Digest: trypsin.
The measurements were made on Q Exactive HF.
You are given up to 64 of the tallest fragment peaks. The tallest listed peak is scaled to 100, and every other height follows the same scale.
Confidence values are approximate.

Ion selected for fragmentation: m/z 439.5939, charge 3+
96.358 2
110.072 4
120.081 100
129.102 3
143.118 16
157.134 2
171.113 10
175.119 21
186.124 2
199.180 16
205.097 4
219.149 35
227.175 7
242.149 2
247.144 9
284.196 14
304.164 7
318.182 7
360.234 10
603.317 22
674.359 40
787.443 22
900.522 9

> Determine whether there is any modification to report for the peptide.
No modifications to list.

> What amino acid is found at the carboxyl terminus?
The residue is arginine (R).

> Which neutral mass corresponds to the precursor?
With 1.00728 as the proton mass, (m/z − 1.00728) × 3 = 1315.760 Da.

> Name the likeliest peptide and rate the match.
VFGIILAGGEGKR
Assignment confidence: very strong, 99%
Runners-up: n/a

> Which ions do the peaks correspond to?
ion	m/z
y1 +R	175.119
y3 +GK	360.234
y6 +GGE	603.317
y7 +A	674.359
y8 +L	787.443
y9 +I	900.522
b2 +VF	247.144
b3 +G	304.164
a2	219.149
int GI-28	143.118
int GI	171.113
int GK	186.124
int II-28	199.180
int FG	205.097
int II	227.175
int LAG	242.149
int GII	284.196
int FGI	318.182
imm(F)	120.081

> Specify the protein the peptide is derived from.
Glucose-1-phosphate adenylyltransferase (glgC, A0A2T7WLQ3, Microbacterium testaceum), residues 7 to 19 (shared; other genes: 1).

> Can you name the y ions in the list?
y1, y3, y6, y7, y8 and y9.

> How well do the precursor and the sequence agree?
Theoretical m/z 439.5943; mass error -1.0 ppm.

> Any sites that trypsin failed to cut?
The peptide has 1, after K12.